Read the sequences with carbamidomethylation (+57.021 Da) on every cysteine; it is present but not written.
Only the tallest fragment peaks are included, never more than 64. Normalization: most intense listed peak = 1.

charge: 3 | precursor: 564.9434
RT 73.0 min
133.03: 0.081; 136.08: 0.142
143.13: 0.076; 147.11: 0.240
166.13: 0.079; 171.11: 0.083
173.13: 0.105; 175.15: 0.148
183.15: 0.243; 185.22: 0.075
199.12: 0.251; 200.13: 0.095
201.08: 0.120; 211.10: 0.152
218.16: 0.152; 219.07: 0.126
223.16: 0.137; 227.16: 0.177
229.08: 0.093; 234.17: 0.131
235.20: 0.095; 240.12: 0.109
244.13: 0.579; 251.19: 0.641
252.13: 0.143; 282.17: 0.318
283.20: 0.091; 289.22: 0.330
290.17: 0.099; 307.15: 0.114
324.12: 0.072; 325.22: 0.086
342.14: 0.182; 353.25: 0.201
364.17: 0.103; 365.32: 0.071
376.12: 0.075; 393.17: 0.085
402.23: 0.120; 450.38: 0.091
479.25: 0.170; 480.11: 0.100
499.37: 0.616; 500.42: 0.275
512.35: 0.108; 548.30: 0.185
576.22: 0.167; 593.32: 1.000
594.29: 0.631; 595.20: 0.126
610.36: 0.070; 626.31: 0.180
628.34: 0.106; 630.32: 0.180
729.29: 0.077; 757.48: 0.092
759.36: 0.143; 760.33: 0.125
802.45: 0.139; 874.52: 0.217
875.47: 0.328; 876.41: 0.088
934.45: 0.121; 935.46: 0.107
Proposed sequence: LHLDNPEDMEPIAAK (99%)
PTMs: none
Calculated monoisotopic mass: 1691.8189 Da
Backbone bonds with an ion: 12 of 14
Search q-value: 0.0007
From protein: PCI domain-containing protein (AB1Y20_001067, A0AB34K766)
Taxon: Prymnesium parvum
Precursor neutral mass: 1691.808 Da
Stretches of unproven order: L1-H2, P6-E7
Fragment ions: 147.11 (y1) | 218.16 (y2) | 223.16 (a2) | 240.12 (b4²⁺) | 251.19 (b2) | 289.22 (y3) | 364.17 (b3) | 402.23 (y4) | 479.25 (b4) | 499.37 (y5) | 500.42 (y5 M+1) | 593.32 (b5) | 610.36 (y6-H2O) | 628.34 (y6) | 729.29 (b13-H2O²⁺) | 759.36 (y7) | 874.52 (y8) | 934.45 (b8)

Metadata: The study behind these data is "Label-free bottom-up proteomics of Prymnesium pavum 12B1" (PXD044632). Sample origin: Prymnesium parvum. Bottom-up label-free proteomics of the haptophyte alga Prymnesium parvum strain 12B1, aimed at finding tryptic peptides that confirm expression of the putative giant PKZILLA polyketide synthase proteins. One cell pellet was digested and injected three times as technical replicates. Sample conditions: strain: 12B1; material: lyophilized cell pellet; extract: tryptic peptides (urea/SDS lysate). Protease used: trypsin. Which instrument and fragmentation? Orbitrap Fusion and HCD. MS2 resolution: low (0.5 m/z tolerance).